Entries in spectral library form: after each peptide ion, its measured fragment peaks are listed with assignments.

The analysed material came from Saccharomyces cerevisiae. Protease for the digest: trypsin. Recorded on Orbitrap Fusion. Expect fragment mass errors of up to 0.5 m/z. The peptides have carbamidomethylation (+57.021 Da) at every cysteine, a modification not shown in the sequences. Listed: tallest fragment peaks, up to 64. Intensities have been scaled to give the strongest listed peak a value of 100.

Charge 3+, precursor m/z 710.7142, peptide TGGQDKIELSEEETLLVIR
272.2[3.5]
288.2[31.0] [y2]
289.1[4.8]
310.2[4.4]
363.3[4.0]
372.2[4.8]
387.3[48.9] [y3]
388.3[15.6] [y3 isotope]
389.2[4.6]
395.2[3.4]
401.0[3.3]
459.1[4.1] [b5]
475.2[4.9]
484.3[4.1]
486.4[6.2]
489.1[6.7]
500.4[58.7] [y4]
501.4[25.4] [y4 isotope]
513.1[12.1]
515.1[6.1]
571.0[10.2]
580.0[13.9] [b11++]
595.3[14.0] [y10++]
613.5[27.3] [y5]
614.5[16.6]
644.5[32.3] [b12++]
659.1[56.4]
682.0[29.7]
689.7[51.1]
690.7[100.0]
693.3[81.3]
694.5[35.5]
701.6[33.3]
750.5[10.7] [b14-H2O++]
751.5[8.1]
759.6[21.9] [b14++]
760.4[9.7]
807.1[33.5] [b15-H2O++]
807.9[11.3]
816.2[35.3] [b15++]
817.1[21.2]
818.2[11.7]
843.6[18.8] [y7]
844.5[15.6]
863.7[16.7] [b16-H2O++]
872.7[40.6] [b16++]
873.6[21.0]
874.9[13.5]
913.1[12.2] [b17-H2O++]
922.2[38.0] [b17++]
923.1[16.4]
942.5[18.3] [b9]
943.5[8.8] [b9 isotope]
972.6[16.3] [y8]
973.7[7.2] [y8 isotope]
978.8[22.1] [b18++]
979.5[11.5]
997.4[6.4]
1029.6[5.3] [b10]
1030.6[4.7]
1083.5[3.5]
1111.5[6.7]
1112.5[5.1]
1158.6[4.3] [b11]
Confidence: almost certain, 99%